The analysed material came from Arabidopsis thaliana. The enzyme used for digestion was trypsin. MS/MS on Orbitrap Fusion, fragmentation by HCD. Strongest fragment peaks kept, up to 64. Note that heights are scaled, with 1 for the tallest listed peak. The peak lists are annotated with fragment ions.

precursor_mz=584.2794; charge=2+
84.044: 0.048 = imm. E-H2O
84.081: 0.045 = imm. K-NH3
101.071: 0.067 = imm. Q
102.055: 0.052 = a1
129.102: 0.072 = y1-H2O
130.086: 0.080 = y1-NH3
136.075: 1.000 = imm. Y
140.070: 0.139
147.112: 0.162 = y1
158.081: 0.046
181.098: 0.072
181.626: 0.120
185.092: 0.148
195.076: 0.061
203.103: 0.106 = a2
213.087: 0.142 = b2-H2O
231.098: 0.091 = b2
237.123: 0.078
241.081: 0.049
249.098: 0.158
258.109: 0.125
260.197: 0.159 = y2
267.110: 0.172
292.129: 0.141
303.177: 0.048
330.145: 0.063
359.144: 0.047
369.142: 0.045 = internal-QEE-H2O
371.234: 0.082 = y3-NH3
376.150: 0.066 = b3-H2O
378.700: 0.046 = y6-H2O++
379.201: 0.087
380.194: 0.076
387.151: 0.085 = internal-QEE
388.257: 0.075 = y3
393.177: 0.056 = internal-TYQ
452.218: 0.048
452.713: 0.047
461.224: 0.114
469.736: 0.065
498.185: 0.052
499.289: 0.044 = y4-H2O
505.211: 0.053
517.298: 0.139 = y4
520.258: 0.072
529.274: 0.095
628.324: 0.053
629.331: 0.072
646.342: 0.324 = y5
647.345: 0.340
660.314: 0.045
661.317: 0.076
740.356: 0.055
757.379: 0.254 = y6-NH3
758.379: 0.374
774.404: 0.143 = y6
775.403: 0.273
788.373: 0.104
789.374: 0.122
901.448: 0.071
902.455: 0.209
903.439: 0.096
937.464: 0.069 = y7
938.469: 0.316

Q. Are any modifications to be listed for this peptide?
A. No reportable modification.

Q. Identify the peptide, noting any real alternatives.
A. ETYQEEQLK
Confidence in the match: 0.99

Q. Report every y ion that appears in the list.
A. y1, y2, y3, y4, y5, y6 and y7.